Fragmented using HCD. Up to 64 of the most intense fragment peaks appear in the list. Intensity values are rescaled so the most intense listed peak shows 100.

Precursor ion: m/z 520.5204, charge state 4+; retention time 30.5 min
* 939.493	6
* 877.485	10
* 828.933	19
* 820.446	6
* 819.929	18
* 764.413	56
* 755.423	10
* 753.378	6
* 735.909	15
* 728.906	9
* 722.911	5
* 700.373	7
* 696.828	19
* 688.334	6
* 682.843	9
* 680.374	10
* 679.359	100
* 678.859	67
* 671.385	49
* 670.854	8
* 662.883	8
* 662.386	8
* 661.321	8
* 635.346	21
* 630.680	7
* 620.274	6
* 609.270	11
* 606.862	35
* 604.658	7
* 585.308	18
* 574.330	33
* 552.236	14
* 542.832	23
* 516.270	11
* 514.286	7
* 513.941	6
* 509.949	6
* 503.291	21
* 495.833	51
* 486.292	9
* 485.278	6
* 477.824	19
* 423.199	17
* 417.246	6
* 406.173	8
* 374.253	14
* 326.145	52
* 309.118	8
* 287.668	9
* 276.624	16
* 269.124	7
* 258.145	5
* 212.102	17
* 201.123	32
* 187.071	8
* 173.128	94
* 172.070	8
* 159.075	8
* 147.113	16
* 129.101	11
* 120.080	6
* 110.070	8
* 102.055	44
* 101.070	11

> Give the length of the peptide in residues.
Residue count: 20.

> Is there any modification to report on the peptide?
No, none to report.

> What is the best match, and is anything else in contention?
PNGGPEGEEQIRGALAEARK
Probability correct: 0.99

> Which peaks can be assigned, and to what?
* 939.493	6 n/a
* 877.485	10 n/a
* 828.933	19 y(15)++
* 820.446	6 n/a
* 819.929	18 y(15)-H2O++
* 764.413	56 y(14)++
* 755.423	10 n/a
* 753.378	6 b(15)++
* 735.909	15 y(13)++
* 728.906	9 n/a
* 722.911	5 n/a
* 700.373	7 n/a
* 696.828	19 b(14)++
* 688.334	6 n/a
* 682.843	9 n/a
* 680.374	10 n/a
* 679.359	100 n/a
* 678.859	67 n/a
* 671.385	49 y(12)++
* 670.854	8 n/a
* 662.883	8 y(12)-H2O++ iso1
* 662.386	8 y(12)-H2O++
* 661.321	8 b(13)++
* 635.346	21 n/a
* 630.680	7 n/a
* 620.274	6 n/a
* 609.270	11 b(7)
* 606.862	35 y(11)++
* 604.658	7 n/a
* 585.308	18 y(16)+++
* 574.330	33 y(5)
* 552.236	14 b(6)
* 542.832	23 y(10)++
* 516.270	11 precursor-NH3++++
* 514.286	7 n/a
* 513.941	6 n/a
* 509.949	6 y(14)+++
* 503.291	21 y(4)
* 495.833	51 n/a
* 486.292	9 y(9)++
* 485.278	6 y(4)-H2O
* 477.824	19 n/a
* 423.199	17 b(5)
* 417.246	6 n/a
* 406.173	8 b(5)-NH3
* 374.253	14 y(3)
* 326.145	52 b(4)
* 309.118	8 b(4)-NH3
* 287.668	9 y(5)++
* 276.624	16 n/a
* 269.124	7 b(3)
* 258.145	5 n/a
* 212.102	17 b(2)
* 201.123	32 n/a
* 187.071	8 internal-EG
* 173.128	94 n/a
* 172.070	8 internal-NG
* 159.075	8 internal-EG-CO
* 147.113	16 y(1)
* 129.101	11 y(1)-H2O
* 120.080	6 n/a
* 110.070	8 n/a
* 102.055	44 imm E
* 101.070	11 imm Q

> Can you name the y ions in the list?
y1, y3, y4, y5, y9, y10, y11, y12, y13, y14, y15 and y16.